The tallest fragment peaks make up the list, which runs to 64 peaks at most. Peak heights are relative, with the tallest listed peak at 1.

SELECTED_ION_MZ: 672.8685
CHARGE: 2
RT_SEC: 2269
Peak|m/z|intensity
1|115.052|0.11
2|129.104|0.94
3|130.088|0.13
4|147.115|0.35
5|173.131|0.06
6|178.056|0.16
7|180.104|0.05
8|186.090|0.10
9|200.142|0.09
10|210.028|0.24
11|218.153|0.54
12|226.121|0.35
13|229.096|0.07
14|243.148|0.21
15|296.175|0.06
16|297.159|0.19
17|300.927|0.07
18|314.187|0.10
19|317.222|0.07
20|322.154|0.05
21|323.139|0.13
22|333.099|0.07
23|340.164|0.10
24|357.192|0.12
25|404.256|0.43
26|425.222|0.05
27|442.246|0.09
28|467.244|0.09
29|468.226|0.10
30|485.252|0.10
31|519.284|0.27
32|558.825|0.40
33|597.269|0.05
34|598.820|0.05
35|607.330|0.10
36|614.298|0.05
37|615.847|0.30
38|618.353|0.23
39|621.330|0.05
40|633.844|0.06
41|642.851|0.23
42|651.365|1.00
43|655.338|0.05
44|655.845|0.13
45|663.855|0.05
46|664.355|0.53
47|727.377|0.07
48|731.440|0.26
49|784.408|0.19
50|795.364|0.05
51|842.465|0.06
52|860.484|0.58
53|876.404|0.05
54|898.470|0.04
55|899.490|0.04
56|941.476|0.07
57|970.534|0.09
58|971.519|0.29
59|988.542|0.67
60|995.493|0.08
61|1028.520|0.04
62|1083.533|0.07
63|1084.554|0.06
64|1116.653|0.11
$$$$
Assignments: [(147.115, "y1"), (218.153, "y2"), (317.222, "y3"), (404.256, "y4"), (519.284, "y5"), (618.353, "y6"), (731.440, "y7"), (860.484, "y8"), (988.542, "y9"), (558.825, "y10++"), (615.847, "y11++"), (115.052, "b1"), (229.096, "b2"), (357.192, "b3"), (485.252, "b4"), (614.298, "b5"), (727.377, "b6"), (941.476, "b8"), (1028.520, "b9"), (129.104, "y1-H2O"), (130.088, "y1-NH3"), (200.142, "y2-H2O"), (842.465, "y8-H2O"), (970.534, "y9-H2O"), (971.519, "y9-NH3"), (607.330, "y11-NH3++"), (340.164, "b3-NH3"), (467.244, "b4-H2O"), (468.226, "b4-NH3"), (597.269, "b5-NH3"), (664.355, "prec-NH3++"), (243.148, "int(NK)")]
Proposed peptides:
  [Carbamyl]-ANKQELVDSVAK, fairly high
Modified residues: carbamylation on the N-terminus
Calculated mass: 1343.7045 Da
Matched intensity: 65%
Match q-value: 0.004
Source protein: DNA-binding protein HU (KII88_07705, A0AB35G0M5)
Order taken from the database: none

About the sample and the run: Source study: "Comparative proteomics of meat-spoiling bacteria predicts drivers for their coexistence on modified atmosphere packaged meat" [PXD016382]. Cells lysed in 8 M urea by bead beating, reduced (DTT), alkylated (chloroacetamide), trypsin digested, desalted; nanoLC C18 50 min gradient on Q Exactive HF-X, DDA, HCD, positive mode, label-free quantification. Recorded for this sample: material: bacterial cells; medium: meat simulation medium; time: exponential growth phase. Peptides were produced with trypsin as the protease. Measured on Q Exactive HF-X (HCD).